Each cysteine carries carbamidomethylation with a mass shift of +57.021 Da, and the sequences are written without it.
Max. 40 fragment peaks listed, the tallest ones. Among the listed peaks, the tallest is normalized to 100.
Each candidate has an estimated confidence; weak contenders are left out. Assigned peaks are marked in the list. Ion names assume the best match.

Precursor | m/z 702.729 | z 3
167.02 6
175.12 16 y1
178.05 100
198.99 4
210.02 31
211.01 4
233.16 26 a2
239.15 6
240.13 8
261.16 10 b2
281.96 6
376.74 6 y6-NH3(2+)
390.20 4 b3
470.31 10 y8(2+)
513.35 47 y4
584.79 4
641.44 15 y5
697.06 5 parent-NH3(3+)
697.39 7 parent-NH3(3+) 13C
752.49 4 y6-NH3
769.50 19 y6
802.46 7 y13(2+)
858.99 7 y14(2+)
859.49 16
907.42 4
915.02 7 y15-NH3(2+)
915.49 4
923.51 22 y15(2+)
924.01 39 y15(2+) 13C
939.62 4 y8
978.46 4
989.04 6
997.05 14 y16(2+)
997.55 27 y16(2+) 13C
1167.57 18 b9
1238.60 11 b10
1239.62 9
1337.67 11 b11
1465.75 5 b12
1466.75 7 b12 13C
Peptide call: LFEITREYDAVQKPLKR
Conf.: 99%
Monoisotopic mass: 2105.1633 Da
Intensity explained: 62%
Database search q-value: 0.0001

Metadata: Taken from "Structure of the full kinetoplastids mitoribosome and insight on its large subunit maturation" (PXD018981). The study covers Leishmania tarentolae and Trypanosoma cruzi cruzi. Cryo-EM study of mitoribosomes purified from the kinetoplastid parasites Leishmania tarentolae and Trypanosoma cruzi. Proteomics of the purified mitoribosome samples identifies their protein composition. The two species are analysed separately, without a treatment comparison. Proteins were subjected to digestion with trypsin. Instrument of acquisition: Q Exactive.